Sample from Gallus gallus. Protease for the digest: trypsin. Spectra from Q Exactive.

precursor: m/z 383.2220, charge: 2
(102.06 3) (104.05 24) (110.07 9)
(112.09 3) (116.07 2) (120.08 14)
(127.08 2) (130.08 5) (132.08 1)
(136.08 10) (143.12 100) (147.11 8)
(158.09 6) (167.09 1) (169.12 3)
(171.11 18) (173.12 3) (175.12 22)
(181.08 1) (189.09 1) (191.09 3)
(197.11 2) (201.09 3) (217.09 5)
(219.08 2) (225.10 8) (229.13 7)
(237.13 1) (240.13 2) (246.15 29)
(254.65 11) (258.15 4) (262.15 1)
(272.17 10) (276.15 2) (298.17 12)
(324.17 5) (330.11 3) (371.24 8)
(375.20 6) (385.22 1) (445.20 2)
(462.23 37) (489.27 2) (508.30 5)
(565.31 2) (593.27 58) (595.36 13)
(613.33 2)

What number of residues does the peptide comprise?
Residue count: 7.

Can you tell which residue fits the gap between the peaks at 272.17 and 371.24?
The gap is 99.07, which matches valine (V), residue mass 99.07.

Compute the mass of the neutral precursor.
A neutral mass of 764.429 Da follows from (m/z − 1.00728) × 2.

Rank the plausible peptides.
AVSHVPR [95%]

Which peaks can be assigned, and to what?
175.12: y(1), 272.17: y(2), 371.24: y(3), 508.30: y(4), 254.65: y(4)^2, 298.17: y(5)^2, 171.11: b(2), 258.15: b(3), 158.09: y(1)-NH3, 240.13: b(3)-H2O, 143.12: a(2), 225.10: internal-SH, 237.13: internal-HV, 324.17: internal-VSH, 110.07: immonium H, 112.09: immonium R-NH3

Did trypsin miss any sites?
No missed sites.

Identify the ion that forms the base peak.
Assignment for m/z 143.12: a(2), i.e. the first 2 residues (AV), charge 1+, minus CO.

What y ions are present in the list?
y1, y2, y3, y4 and y5.